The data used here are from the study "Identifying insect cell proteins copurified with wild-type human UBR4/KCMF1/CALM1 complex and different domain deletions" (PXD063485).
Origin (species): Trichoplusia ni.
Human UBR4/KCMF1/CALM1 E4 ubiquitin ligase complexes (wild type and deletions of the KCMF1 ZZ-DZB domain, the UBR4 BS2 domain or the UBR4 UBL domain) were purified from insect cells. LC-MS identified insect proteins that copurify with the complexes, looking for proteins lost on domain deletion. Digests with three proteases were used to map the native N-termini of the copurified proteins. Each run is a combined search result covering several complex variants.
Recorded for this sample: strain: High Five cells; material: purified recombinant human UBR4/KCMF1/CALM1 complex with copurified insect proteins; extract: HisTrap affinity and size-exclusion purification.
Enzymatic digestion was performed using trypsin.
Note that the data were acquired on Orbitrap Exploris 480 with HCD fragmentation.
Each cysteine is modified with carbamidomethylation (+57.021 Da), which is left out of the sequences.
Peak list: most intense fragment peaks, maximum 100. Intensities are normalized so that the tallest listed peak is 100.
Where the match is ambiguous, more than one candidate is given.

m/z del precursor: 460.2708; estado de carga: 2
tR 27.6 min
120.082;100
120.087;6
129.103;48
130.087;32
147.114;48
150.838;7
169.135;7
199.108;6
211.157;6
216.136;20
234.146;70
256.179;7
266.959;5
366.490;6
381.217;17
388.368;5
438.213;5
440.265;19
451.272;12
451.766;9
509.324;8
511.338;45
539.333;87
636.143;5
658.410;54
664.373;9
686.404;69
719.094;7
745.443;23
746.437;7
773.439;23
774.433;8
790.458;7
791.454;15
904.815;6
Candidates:
- RVPSVFSK, probability 99%
Mods: none; Chemical formula: C42H70N12O11; Calculated monoisotopic mass: 918.5287 Da; Bonds covered: 5 of 7; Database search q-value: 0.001; Protein match: Small ribosomal subunit protein uS4 (LOC113502023, A0A7E5WFJ6); Measured neutral mass: 918.527 Da; Termini: one end was not made by the enzyme; Residues the ladder does not order: R1-V2, P3-S4
What each peak is: 120.082 = Imm-F, 129.103 = y1-H2O, 130.087 = y1-NH3, 147.114 = y1, 216.136 = y2-H2O, 234.146 = y2, 256.179 = b2, 381.217 = y3, 440.265 = b4, 451.272 = precursor-H2O(2+), 451.766 = precursor-NH3(2+), 511.338 = a5, 539.333 = b5, 658.410 = a6, 664.373 = y6, 686.404 = b6, 745.443 = a7, 773.439 = b7